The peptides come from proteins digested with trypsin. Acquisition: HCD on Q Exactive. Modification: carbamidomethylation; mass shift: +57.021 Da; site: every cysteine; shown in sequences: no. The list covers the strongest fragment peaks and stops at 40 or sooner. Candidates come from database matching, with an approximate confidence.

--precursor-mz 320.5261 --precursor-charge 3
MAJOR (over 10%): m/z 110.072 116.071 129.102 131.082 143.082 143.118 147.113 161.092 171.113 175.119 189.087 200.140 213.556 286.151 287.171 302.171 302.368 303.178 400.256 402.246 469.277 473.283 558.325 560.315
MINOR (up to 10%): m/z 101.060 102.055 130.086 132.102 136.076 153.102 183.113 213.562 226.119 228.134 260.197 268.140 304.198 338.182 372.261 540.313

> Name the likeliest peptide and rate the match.
- KASISAVQR (firm)

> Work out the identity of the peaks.
internal-AV-CO = 143.118; internal-AV = 171.113; y1 = 175.119; b2-NH3 = 183.113; b2 = 200.140; internal-VQ = 228.134; y2-NH3 = 286.151; b3 = 287.171; y2 = 303.178; a4 = 372.261; b4 = 400.256; y3 = 402.246; b5-H2O = 469.277; y4 = 473.283; b6-H2O = 540.313; b6 = 558.325; y5 = 560.315

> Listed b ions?
b2, b3, b4 and b6.

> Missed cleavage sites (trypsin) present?
Uncut after K1; total 1.

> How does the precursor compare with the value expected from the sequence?
The calculated m/z equals 320.5259; accordingly, the error equals +0.5 ppm.

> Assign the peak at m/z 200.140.
At m/z 200.140: b2, corresponding to the first 2 residues (KA), charge 1+.